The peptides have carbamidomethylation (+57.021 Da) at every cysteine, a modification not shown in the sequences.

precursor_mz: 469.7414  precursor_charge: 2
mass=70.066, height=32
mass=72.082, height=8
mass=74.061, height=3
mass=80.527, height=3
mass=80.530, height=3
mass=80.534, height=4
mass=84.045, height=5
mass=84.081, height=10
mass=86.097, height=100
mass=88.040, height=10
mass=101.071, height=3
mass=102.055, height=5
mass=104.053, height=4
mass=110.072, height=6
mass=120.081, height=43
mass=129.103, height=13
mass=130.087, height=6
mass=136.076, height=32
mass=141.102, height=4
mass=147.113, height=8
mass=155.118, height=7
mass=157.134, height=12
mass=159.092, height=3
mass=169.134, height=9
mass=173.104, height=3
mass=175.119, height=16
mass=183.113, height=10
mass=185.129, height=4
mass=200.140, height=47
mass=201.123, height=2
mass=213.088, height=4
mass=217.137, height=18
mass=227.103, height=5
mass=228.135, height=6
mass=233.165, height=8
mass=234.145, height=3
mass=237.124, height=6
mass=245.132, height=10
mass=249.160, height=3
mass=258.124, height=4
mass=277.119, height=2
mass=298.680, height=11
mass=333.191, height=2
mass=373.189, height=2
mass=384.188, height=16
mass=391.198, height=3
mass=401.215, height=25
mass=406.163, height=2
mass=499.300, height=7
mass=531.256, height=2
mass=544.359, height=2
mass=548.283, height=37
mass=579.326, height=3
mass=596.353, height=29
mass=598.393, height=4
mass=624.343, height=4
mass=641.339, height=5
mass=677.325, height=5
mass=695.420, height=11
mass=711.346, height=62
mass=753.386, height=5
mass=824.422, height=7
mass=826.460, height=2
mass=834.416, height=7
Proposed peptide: NLYFPER
ID confidence: confident
Error: +2.6 ppm | Share of listed intensity explained: 59% | Bonds covered: 4 of 6 | Protein: FAD binding domain in molybdopterin dehydrogenase (FUT82_16250, A0A0B7H284) | Residues: 46-52
Peak labels:
70.07	immonium P
84.05	immonium E-18
86.10	immonium L/I
102.06	immonium E
120.08	immonium F
136.08	immonium Y
175.12	y1
200.14	a2
227.10	PE internal
228.14	b2
373.19	b3-18
384.19	y3-17
391.20	b3
401.22	y3
531.26	y4-17
548.28	y4
711.35	y5
Another precursor seems to contribute: IMVPPNIR (2+, m/z 470.28): b2 245.13, y4 499.30, y5 596.35, y6 695.42, y7 826.46

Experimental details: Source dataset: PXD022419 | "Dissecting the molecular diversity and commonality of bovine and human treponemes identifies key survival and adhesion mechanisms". Sample details: organism: Treponema phagedenis; material: cell pellet. Digestion protease: trypsin. The instrument was Q Exactive.